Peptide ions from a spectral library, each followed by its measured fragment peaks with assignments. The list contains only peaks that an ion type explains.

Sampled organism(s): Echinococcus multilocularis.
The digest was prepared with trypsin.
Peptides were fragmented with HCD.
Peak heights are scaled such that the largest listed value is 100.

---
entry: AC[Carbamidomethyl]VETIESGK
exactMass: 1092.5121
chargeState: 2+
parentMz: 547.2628
peak_mz: [84.082, 86.097, 102.055, 129.103, 130.086, 147.112, 204.080, 232.075, 291.167, 330.166, 402.198, 420.210, 533.295, 634.343, 745.375, 763.382, 862.451]
relInt: [37.7, 100.0, 13.7, 73.5, 17.6, 28.4, 37.9, 83.2, 48.1, 13.5, 11.7, 27.1, 11.1, 26.4, 10.2, 46.3, 51.1]
annotation: ["immonium K-NH3", "immonium L/I", "immonium E", "y1-H2O", "y1-NH3", "y1", "a2", "b2", "y3", "int(VET)", "y4-H2O", "y4", "y5", "y6", "y7-H2O", "y7", "y8"]
Match confidence: very strong, 99%